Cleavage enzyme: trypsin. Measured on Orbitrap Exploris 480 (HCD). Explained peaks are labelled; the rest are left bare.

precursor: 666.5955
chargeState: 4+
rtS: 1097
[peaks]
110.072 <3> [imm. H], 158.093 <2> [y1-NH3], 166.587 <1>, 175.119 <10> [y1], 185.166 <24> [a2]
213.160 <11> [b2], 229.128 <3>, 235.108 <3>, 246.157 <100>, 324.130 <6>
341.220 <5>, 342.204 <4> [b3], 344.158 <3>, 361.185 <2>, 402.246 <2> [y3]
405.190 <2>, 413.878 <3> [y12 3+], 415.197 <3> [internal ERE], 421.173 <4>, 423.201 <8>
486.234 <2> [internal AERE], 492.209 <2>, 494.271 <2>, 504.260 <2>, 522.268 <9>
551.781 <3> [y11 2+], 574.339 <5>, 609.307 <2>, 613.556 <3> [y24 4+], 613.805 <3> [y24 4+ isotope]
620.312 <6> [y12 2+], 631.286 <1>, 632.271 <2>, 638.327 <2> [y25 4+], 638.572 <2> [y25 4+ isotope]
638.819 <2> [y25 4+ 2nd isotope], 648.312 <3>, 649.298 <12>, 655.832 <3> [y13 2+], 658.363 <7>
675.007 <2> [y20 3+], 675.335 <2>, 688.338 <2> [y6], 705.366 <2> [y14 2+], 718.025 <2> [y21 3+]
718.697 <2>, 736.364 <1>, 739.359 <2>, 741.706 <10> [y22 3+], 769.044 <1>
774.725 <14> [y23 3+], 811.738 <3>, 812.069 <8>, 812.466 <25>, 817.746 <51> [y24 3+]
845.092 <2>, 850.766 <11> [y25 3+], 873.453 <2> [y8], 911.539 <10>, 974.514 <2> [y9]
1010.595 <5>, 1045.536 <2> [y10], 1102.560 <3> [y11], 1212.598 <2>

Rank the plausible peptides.
LVEVAEREGAEAVAHGATGKGNDQVR, probability 0.99
Likely also present: EGHVVPVALEGAR (2+), giving y2 246.157, b3 324.130, b4 423.201, b5 522.268, y8 812.466, y10 1010.595